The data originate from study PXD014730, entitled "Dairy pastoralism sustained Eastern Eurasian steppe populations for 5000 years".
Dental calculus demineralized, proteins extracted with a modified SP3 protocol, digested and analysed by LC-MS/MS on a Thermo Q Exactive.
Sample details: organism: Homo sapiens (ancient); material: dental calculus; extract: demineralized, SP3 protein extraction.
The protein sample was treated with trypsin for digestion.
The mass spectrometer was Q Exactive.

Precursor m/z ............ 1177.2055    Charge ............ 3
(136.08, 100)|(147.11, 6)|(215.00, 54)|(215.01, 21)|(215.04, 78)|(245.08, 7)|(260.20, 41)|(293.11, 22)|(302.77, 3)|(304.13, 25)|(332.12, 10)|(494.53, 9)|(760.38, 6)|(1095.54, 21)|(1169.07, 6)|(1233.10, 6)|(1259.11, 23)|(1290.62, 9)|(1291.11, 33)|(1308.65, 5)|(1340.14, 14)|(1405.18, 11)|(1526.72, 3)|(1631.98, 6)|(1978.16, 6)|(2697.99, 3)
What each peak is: 136.08: immonium Y, 147.11: y1, 260.20: y2, 332.12: b3-18, 760.38: y7, 1233.10: y21^2+, 1340.14: y23^2+
Proposed sequence: EGYEQDEVDEFLDEVVEAM(ox)RQLEAENADLK
Conf.: 60%
Runners-up: other (confidence 40%)
Measured neutral mass: 3528.595 Da